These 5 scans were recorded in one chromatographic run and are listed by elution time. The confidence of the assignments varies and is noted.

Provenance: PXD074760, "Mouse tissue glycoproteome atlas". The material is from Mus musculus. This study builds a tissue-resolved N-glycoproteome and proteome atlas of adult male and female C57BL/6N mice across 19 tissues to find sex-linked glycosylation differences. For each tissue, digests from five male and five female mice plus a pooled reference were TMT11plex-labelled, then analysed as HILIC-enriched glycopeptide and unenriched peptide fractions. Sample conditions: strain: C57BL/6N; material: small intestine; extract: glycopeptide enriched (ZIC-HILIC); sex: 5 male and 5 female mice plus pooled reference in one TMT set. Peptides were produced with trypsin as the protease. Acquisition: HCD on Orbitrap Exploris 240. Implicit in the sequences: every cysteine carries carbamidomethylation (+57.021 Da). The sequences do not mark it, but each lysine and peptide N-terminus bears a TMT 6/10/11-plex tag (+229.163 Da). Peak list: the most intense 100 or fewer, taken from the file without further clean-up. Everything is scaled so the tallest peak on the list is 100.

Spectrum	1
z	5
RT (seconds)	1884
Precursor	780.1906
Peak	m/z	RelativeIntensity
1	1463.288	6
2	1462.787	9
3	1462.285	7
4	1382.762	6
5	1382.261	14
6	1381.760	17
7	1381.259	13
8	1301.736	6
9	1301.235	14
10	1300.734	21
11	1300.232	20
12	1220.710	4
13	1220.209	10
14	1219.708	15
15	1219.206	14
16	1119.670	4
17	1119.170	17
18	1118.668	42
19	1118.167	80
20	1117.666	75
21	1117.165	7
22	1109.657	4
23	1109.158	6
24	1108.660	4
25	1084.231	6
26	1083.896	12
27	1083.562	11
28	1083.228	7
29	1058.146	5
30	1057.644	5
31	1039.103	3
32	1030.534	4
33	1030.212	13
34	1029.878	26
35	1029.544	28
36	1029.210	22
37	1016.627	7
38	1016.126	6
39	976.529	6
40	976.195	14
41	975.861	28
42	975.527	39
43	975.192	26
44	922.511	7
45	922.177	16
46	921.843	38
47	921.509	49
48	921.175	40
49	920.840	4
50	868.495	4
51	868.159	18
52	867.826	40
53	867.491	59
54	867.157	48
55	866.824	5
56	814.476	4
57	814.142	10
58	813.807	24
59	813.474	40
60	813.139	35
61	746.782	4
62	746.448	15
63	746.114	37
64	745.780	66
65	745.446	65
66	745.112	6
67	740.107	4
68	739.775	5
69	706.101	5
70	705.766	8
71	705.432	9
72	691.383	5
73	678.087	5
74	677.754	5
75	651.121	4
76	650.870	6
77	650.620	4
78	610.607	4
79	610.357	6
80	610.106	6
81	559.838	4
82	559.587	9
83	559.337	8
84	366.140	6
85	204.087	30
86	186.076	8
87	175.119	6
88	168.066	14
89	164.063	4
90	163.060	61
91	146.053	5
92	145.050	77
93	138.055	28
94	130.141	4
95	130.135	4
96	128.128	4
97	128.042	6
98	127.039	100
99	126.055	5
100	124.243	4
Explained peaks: 175.119 (y1); 138.055 (ox HexNAc fragment); 168.066 (ox HexNAc-2H2O); 186.076 (ox HexNAc-H2O); 204.087 (ox HexNAc); 366.140 (ox HexHexNAc); 559.337 (Y1 4+); 610.106 (Y2 4+); 650.620 (Y3 4+); 677.754 (Y0 3+); 745.446 (Y1 3+); 813.139 (Y2 3+); 867.157 (Y3 3+); 921.175 (Y4 3+); 975.192 (Y5 3+); 1016.126 (Y0 2+); 1117.666 (Y1 2+); 1219.206 (Y2 2+); 1300.232 (Y3 2+); 1381.259 (Y4 2+); 1462.285 (Y5 2+); 128.128 (reporter); 130.135 (reporter); 130.141 (reporter); 559.587 (Y1 4+ iso1); 559.838 (Y1 4+ iso2); 610.357 (Y2 4+ iso1); 610.607 (Y2 4+ iso2); 650.870 (Y3 4+ iso1); 651.121 (Y3 4+ iso2); 678.087 (Y0 3+ iso1); 745.780 (Y1 3+ iso1); 746.114 (Y1 3+ iso2); 746.448 (Y1 3+ iso3); 813.474 (Y2 3+ iso1); 813.807 (Y2 3+ iso2); 814.142 (Y2 3+ iso3); 867.491 (Y3 3+ iso1); 867.826 (Y3 3+ iso2); 868.159 (Y3 3+ iso3); 921.509 (Y4 3+ iso1); 921.843 (Y4 3+ iso2); 922.177 (Y4 3+ iso3); 975.527 (Y5 3+ iso1); 975.861 (Y5 3+ iso2); 976.195 (Y5 3+ iso3); 1016.627 (Y0 2+ iso1); 1118.167 (Y1 2+ iso1); 1118.668 (Y1 2+ iso2); 1119.170 (Y1 2+ iso3); 1219.708 (Y2 2+ iso1); 1220.209 (Y2 2+ iso2); 1220.710 (Y2 2+ iso3); 1300.734 (Y3 2+ iso1); 1301.235 (Y3 2+ iso2); 1301.736 (Y3 2+ iso3); 1381.760 (Y4 2+ iso1); 1382.261 (Y4 2+ iso2); 1382.762 (Y4 2+ iso3); 1462.787 (Y5 2+ iso1); 1463.288 (Y5 2+ iso2)
First choice: KLNYTLKGNHR with an N-glycan of about 1865 Da, composition not settled, taking the precursor as the M+1 isotope peak (0.90)

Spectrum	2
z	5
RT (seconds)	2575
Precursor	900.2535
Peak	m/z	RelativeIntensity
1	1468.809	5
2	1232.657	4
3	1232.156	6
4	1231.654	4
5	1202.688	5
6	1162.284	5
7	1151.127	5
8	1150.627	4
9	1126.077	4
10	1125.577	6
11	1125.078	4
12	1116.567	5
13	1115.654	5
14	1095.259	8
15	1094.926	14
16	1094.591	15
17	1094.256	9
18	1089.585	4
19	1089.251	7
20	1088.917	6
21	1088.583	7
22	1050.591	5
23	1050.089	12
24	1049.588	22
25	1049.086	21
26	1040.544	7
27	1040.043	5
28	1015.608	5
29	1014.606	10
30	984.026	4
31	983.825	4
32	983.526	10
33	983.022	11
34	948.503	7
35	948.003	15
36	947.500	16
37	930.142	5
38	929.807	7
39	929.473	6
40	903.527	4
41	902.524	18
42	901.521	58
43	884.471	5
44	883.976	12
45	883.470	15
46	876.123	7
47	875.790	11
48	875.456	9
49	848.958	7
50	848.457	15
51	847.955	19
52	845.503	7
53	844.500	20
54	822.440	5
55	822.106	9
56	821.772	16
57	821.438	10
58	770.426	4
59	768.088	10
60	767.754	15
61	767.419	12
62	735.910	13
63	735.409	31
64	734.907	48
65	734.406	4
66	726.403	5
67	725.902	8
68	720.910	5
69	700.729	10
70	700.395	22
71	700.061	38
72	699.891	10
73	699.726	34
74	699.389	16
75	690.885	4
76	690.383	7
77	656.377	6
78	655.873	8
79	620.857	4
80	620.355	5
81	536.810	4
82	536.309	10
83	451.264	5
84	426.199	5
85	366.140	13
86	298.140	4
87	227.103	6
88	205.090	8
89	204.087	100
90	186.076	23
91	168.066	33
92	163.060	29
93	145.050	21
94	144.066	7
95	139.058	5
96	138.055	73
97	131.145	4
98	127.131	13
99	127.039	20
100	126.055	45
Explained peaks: 844.500 (y5); 451.264 (y6 2+); 1014.606 (y7); 1115.654 (y8); 1202.688 (y9); 536.309 (b5 2+); 620.355 (b7 2+); 655.873 (b8 2+); 699.389 (b9 2+); 1468.809 (b10); 734.907 (b10 2+); 847.955 (b12 2+); 883.470 (b13 2+); 947.500 (b14 2+); 983.022 (b15 2+); 1040.043 (b16 2+); 690.383 (b9-H2O 2+); 725.902 (b10-H2O 2+); 1125.078 (b18-H2O 2+); 138.055 (ox HexNAc fragment); 144.066 (ox HexNAc fragment); 168.066 (ox HexNAc-2H2O); 186.076 (ox HexNAc-H2O); 204.087 (ox HexNAc); 366.140 (ox HexHexNAc); 1094.256 (Y0 3+); 227.103 (int. EP); 298.140 (int. EPA); 426.199 (int. PEAQ); 127.131 (reporter); 131.145 (reporter); 139.058 (ox HexNAc fragment iso1); 205.090 (ox HexNAc iso1); 536.810 (b5 2+ iso1); 620.857 (b7 2+ iso1); 656.377 (b8 2+ iso1); 690.885 (b9-H2O 2+ iso1); 699.891 (b9 2+ iso1); 726.403 (b10-H2O 2+ iso1); 735.409 (b10 2+ iso1); 735.910 (b10 2+ iso2); 845.503 (y5 iso1); 848.457 (b12 2+ iso1); 848.958 (b12 2+ iso2); 883.976 (b13 2+ iso1); 884.471 (b13 2+ iso2); 948.003 (b14 2+ iso1); 948.503 (b14 2+ iso2); 983.526 (b15 2+ iso1); 984.026 (b15 2+ iso2); 1015.608 (y7 iso1); 1040.544 (b16 2+ iso1); 1094.591 (Y0 3+ iso1); 1094.926 (Y0 3+ iso2); 1095.259 (Y0 3+ iso3); 1125.577 (b18-H2O 2+ iso1); 1126.077 (b18-H2O 2+ iso2)
First choice: EEPKEPAASAPEAQANSTLGPKEEL, glycosylated (about 1216 Da of glycan, composition uncertain) (0.90)

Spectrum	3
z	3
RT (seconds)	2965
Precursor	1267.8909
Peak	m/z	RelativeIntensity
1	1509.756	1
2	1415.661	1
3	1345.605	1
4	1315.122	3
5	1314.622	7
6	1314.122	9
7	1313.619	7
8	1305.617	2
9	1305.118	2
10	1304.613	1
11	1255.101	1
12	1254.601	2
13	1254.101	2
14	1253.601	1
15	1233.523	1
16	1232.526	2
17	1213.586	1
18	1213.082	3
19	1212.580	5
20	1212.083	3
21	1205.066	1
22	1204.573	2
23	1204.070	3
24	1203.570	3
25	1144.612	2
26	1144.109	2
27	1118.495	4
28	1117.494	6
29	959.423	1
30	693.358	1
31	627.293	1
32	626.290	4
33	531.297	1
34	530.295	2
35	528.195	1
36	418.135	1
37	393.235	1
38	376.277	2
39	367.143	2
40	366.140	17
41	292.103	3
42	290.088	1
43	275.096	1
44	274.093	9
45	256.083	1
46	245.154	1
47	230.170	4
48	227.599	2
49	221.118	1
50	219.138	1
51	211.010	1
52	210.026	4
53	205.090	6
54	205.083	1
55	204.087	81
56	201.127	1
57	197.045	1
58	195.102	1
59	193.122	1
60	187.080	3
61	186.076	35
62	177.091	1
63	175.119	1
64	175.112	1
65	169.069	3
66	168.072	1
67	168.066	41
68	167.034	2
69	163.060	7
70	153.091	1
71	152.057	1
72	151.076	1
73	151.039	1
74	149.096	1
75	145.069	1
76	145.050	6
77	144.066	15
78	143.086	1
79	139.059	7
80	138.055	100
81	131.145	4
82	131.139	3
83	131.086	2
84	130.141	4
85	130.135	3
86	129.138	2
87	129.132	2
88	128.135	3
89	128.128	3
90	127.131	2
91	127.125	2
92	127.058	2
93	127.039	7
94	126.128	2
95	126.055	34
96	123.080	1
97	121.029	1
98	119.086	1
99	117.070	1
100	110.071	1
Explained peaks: 175.119 (y1); 626.290 (y5); 959.423 (y8); 1117.494 (y10); 1232.526 (y11); 393.235 (b1); 530.295 (b2); 138.055 (ox HexNAc fragment); 144.066 (ox HexNAc fragment); 168.066 (ox HexNAc-2H2O); 186.076 (ox HexNAc-H2O); 204.087 (ox HexNAc); 366.140 (ox HexHexNAc); 1212.083 (Y0 2+); 1313.619 (Y1 2+); 110.071 (immonium H); 230.170 (tag ion); 126.128 (reporter); 127.125 (reporter); 127.131 (reporter); 128.128 (reporter); 128.135 (reporter); 129.132 (reporter); 129.138 (reporter); 130.135 (reporter); 130.141 (reporter); 131.139 (reporter); 131.145 (reporter); 139.059 (ox HexNAc fragment iso1); 145.069 (ox HexNAc fragment iso1); 169.069 (ox HexNAc-2H2O iso1); 187.080 (ox HexNAc-H2O iso1); 205.090 (ox HexNAc iso1); 367.143 (ox HexHexNAc iso1); 531.297 (b2 iso1); 627.293 (y5 iso1); 1118.495 (y10 iso1); 1212.580 (Y0 2+ iso1); 1213.082 (Y0 2+ iso2); 1213.586 (Y0 2+ iso3); 1233.523 (y11 iso1); 1314.122 (Y1 2+ iso1); 1314.622 (Y1 2+ iso2); 1315.122 (Y1 2+ iso3)
First choice: YHYNGTLLDGTAFDNSYSR with an N-glycan of about 1379 Da, composition not settled (0.90)

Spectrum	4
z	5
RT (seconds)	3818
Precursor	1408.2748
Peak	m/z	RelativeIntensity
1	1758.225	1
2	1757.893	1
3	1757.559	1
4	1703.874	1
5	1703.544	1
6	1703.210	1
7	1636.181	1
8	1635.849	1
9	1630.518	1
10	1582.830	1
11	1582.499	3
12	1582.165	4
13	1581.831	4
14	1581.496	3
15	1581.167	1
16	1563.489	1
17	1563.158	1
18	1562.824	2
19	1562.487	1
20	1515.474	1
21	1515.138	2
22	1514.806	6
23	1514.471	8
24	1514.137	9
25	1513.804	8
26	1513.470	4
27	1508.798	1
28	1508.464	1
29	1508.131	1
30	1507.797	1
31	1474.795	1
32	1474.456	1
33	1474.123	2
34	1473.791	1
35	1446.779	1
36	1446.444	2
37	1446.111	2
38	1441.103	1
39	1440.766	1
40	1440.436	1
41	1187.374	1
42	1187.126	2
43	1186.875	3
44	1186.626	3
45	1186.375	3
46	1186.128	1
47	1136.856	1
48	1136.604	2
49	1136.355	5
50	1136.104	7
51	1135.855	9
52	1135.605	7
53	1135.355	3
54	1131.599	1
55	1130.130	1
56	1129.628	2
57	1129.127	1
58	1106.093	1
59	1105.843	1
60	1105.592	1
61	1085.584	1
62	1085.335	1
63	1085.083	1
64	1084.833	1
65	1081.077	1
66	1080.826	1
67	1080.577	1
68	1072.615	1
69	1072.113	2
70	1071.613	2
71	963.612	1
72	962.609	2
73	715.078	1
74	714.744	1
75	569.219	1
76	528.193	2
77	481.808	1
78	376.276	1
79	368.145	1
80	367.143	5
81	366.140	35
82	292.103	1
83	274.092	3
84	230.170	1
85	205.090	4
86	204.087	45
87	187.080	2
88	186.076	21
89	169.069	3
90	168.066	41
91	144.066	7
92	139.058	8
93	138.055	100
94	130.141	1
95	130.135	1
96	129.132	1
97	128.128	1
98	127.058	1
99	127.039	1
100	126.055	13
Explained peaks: none made
First choice: no reliable match

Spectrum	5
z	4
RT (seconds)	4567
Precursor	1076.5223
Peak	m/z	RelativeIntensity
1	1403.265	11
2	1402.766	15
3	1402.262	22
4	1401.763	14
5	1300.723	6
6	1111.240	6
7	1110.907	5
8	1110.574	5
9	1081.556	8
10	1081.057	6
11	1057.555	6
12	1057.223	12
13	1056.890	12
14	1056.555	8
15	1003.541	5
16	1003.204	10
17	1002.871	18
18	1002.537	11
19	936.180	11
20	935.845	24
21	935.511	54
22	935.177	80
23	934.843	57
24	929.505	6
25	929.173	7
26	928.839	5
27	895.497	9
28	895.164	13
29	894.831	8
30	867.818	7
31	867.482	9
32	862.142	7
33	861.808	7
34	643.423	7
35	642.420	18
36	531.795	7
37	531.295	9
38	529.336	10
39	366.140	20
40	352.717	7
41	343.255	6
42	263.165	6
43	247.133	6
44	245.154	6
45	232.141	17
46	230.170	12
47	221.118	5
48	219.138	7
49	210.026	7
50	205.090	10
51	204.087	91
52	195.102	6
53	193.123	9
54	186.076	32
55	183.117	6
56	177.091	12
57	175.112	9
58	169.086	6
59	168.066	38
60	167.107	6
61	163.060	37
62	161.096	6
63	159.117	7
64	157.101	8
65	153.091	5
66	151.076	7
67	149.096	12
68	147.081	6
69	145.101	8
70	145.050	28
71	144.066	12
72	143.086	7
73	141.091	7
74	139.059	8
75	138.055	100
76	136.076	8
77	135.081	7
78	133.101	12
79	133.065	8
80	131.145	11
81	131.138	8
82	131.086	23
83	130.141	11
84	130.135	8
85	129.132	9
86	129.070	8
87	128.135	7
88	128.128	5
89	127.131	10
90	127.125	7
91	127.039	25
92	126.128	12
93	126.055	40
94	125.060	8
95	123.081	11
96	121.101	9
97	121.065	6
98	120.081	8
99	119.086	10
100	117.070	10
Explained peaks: 232.141 (y2); 352.717 (y4 2+); 531.295 (y7 2+); 343.255 (b1); 529.336 (b2); 642.420 (b3); 138.055 (ox HexNAc fragment); 144.066 (ox HexNAc fragment); 168.066 (ox HexNAc-2H2O); 186.076 (ox HexNAc-H2O); 204.087 (ox HexNAc); 366.140 (ox HexHexNAc); 934.843 (Y1 3+); 1002.537 (Y2 3+); 1056.555 (Y3 3+); 1110.574 (Y4 3+); 1401.763 (Y1 2+); 230.170 (tag ion); 126.128 (reporter); 127.125 (reporter); 127.131 (reporter); 128.128 (reporter); 128.135 (reporter); 129.132 (reporter); 130.135 (reporter); 130.141 (reporter); 131.138 (reporter); 131.145 (reporter); 139.059 (ox HexNAc fragment iso1); 205.090 (ox HexNAc iso1); 531.795 (y7 2+ iso1); 643.423 (b3 iso1); 935.177 (Y1 3+ iso1); 935.511 (Y1 3+ iso2); 935.845 (Y1 3+ iso3); 1002.871 (Y2 3+ iso1); 1003.204 (Y2 3+ iso2); 1003.541 (Y2 3+ iso3); 1056.890 (Y3 3+ iso1); 1057.223 (Y3 3+ iso2); 1057.555 (Y3 3+ iso3); 1110.907 (Y4 3+ iso1); 1111.240 (Y4 3+ iso2); 1402.262 (Y1 2+ iso1); 1402.766 (Y1 2+ iso2); 1403.265 (Y1 2+ iso3)
First choice: LWLPVNLTWADLEDKDGR with an N-glycan of about 1703 Da, composition not settled, taking the precursor as the M+1 isotope peak (0.90)